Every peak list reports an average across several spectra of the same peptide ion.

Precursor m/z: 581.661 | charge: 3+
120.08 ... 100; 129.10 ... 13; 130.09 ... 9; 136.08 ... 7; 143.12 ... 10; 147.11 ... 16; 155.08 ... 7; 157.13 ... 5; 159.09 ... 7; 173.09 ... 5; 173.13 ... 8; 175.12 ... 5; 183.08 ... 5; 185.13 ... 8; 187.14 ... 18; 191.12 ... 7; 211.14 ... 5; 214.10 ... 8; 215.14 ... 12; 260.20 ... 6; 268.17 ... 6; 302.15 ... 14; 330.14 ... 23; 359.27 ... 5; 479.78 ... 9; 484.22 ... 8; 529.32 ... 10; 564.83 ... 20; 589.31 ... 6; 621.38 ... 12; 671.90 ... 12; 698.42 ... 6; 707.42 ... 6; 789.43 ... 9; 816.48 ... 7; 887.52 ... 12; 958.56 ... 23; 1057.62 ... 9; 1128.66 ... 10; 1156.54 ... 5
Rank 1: E(-18.01)AFATIAVAADKVDVLK (0.99)
PTMs: cyclisation to pyroglutamate on E1
Molecular formula: C80H131N19O24
Share of listed intensity explained: 82%
Cleavages seen: 12 of 16
Source protein: Cytosol non-specific dipeptidase (pepD, P15288)
Species: Escherichia coli
Residues whose order the peaks leave open: E1-A2, D11-D14
What each peak is: 120.08 (imm F); 129.10 (y1-H2O); 130.09 (y1-NH3); 147.11 (y1); 155.08 (a2); 157.13 (internal IA-CO); 173.09 (internal AT); 183.08 (b2); 185.13 (internal IA); 187.14 (internal TI-CO); 215.14 (internal TI); 260.20 (y2); 302.15 (a3); 330.14 (b3); 359.27 (y3); 479.78 (y9^2); 484.22 (b5-H2O); 529.32 (y10^2); 564.83 (y11^2); 621.38 (y12^2); 671.90 (y13^2); 698.42 (y14-H2O^2); 707.42 (y14^2); 816.48 (y7); 887.52 (y8); 958.56 (y9); 1057.62 (y10); 1128.66 (y11)

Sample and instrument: The sample comes from Escherichia coli. Fragmentation was done with HCD.